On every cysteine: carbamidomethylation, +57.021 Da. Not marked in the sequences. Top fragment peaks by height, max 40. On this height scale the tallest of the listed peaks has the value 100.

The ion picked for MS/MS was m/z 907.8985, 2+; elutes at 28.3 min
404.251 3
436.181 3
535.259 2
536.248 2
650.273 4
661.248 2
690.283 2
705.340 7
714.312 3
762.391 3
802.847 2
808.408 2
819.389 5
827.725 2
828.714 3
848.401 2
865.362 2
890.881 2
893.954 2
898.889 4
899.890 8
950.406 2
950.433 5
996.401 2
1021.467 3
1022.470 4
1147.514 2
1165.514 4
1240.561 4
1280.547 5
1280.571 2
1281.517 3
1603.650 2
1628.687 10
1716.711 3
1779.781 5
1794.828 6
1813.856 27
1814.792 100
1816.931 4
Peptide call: VSSNFDGSAMNGDEGTVK
Conf.: 0.99
Modified residues: none; Molecular formula: C73H115N21O31S; Monoisotopic mass: 1813.7789 Da; Matched intensity: 64%; Cleavages seen: 9 of 17; Measured neutral mass: 1813.782 Da; Order not shown by the fragments: V1-S2, S3-N4, G7-S8, G12-E14, G15-K18
Assignments: 404.251: y4, 705.340: y7, 819.389: y8, 950.433: y9, 1021.467: y10, 1165.514: y12, 1280.547: y13, 714.312: y14^2, 1628.687: y16, 535.259: b5, 650.273: b6, 865.362: b9, 996.401: b10, 1147.514: y12-H2O, 690.283: b7-NH3, 898.889: precursor-H2O^2, 1814.792: precursor, 436.181: internal SSNF

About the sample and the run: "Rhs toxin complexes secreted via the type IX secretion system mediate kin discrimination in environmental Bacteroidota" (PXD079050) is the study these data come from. Sample from Chryseobacterium nematophagum. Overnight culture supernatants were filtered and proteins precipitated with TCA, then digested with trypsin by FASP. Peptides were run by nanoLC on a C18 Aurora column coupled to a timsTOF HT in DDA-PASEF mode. Recorded for this sample: material: culture supernatant (secreted proteins); genotype: wild type; time: overnight culture; extract: TCA precipitation. Proteins were digested with trypsin. Data were collected on timsTOF HT.